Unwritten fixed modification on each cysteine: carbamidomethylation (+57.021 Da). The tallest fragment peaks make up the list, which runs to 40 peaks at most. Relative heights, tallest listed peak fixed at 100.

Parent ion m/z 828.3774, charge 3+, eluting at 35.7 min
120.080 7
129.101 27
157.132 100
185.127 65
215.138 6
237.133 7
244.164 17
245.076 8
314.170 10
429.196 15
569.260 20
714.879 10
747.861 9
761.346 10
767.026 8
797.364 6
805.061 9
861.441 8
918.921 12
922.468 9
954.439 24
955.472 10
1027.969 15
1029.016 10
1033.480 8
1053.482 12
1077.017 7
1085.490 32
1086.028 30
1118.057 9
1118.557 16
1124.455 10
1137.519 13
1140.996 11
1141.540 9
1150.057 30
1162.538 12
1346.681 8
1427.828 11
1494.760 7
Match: ALEDFADNIKNDPDKEYNM[Oxidation]PK
Chance of being right: 90%
Modified residues: oxidation on M19
Formula: C107H163N27O39S
Calculated mass: 2482.1322 Da
Precursor mass error: -8.8 ppm
Explained intensity: 61%
Measured neutral mass: 2482.110 Da
Fragment assignments:
244.164  y2
1137.519  y9
569.260  y9++
918.921  y15++
954.439  y16++
1027.969  y17++
1085.490  y18++
185.127  b2
314.170  b3
429.196  b4
129.101  y1-H2O
861.441  y7-CH4SO
1053.482  y18-CH4SO++
1140.996  y19-H2O++
157.132  a2
245.076  internal ED
120.080  imm. F

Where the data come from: The sample was obtained from Homo sapiens. The proteins underwent trypsin digestion. Dissociation method: HCD.